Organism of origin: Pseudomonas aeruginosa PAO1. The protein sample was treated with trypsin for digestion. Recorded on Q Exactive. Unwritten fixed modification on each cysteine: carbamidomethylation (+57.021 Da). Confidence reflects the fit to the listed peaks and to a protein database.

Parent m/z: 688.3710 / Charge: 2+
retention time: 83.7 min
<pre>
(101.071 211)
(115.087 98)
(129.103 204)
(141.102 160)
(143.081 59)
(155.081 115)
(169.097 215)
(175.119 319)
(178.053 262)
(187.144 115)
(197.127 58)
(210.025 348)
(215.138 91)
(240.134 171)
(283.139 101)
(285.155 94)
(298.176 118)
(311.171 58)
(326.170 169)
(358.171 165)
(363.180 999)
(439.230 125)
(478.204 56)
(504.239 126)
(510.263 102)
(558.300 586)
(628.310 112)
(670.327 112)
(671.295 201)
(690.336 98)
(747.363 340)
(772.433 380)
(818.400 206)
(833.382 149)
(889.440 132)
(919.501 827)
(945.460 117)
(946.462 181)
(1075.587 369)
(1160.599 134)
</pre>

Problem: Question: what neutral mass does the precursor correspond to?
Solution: Result 1374.727 Da; calc: (m/z − 1.00728) × 2.

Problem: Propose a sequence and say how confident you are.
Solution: ATQGVFTLPANTR - 99%

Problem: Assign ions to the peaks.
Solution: 101.07 Q immonium; 155.08 b2-H2O; 175.12 y1; 283.14 b3-H2O; 285.16 internal QGV; 358.17 b4; 439.23 b5-H2O; 558.30 y5; 772.43 y7; 919.50 y8; 1075.59 y10

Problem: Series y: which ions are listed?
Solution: y1, y5, y7, y8 and y10.

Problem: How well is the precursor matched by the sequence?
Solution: We calculate m/z 688.3701, so the error is +1.4 ppm.

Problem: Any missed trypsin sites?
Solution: Count: 0.

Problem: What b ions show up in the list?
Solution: b4.